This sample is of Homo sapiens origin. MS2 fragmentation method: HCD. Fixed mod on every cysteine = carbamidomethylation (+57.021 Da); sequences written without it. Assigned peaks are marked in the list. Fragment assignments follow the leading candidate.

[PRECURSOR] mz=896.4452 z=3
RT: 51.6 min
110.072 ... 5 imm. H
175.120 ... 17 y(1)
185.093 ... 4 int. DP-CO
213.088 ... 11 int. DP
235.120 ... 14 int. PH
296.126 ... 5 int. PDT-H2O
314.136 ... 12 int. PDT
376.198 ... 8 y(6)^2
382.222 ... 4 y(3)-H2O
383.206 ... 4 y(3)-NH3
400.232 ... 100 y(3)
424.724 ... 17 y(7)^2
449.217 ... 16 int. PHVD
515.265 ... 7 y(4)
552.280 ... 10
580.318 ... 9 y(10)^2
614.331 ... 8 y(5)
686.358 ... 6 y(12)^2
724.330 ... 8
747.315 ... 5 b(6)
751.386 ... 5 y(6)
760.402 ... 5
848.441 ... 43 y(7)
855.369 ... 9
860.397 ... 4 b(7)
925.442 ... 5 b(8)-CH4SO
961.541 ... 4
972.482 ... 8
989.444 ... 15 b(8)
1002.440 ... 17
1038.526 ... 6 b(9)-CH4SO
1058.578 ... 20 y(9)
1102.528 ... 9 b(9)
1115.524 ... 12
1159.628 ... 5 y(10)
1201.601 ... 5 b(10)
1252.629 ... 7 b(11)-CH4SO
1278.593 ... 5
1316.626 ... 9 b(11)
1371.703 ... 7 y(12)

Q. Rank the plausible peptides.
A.
1. M(+15.99)VTHFDLELVDPDTPLPHVDPQR - confident

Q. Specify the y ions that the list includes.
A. y1, y3, y4, y5, y6, y7, y9, y10 and y12.